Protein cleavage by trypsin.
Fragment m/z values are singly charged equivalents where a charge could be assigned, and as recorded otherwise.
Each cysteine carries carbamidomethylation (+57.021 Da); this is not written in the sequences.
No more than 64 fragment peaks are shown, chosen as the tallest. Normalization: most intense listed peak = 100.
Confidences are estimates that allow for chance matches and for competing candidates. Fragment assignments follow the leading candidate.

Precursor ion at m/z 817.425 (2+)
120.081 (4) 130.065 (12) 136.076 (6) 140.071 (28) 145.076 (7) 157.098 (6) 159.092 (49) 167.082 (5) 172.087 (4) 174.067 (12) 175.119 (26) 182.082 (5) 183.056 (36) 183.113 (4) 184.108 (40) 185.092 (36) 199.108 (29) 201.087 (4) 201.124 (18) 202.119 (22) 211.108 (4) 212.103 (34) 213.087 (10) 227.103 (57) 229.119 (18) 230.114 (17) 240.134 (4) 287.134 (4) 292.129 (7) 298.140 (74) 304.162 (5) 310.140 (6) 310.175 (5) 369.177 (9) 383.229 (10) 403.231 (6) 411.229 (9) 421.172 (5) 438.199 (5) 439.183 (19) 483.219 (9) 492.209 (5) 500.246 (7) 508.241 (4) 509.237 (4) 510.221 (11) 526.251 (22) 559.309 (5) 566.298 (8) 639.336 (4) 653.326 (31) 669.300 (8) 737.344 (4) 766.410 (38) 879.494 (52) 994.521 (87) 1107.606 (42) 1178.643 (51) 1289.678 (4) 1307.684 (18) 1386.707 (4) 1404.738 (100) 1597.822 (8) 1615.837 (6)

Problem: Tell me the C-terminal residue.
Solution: It is arginine (R).

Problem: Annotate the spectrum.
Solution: 175.12 (y1) | 304.16 (y2) | 403.23 (y3) | 566.30 (y4) | 653.33 (y5) | 766.41 (y6) | 879.49 (y7) | 994.52 (y8) | 1107.61 (y9) | 1178.64 (y10) | 1307.68 (y11) | 1404.74 (y12) | 230.11 (b2) | 287.13 (y2-NH3) | 1289.68 (y11-H2O) | 212.10 (b2-H2O) | 213.09 (b2-NH3) | 310.14 (b3-NH3) | 438.20 (b4-H2O) | 439.18 (b4-NH3) | 509.24 (b5-H2O) | 510.22 (b5-NH3) | 737.34 (b7-H2O) | 202.12 (a2) | 183.11 (internal LS-H2O) | 199.11 (internal TP) | 201.09 (internal EA) | 201.12 (internal LS) | 227.10 (internal PE) | 229.12 (internal ID) | 298.14 (internal PEA) | 526.25 (internal PEAID) | 639.34 (internal PEAIDI) | 136.08 (Y immonium)

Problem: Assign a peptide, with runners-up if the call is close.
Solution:
1. QTPEAIDILSYVER, 99%

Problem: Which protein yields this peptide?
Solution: Telomere-associated protein RIF1 (LOC118266703, A0A9R0D0H2, Spodoptera frugiperda), residues 780 to 793 (other genes whose proteins hold it: 1).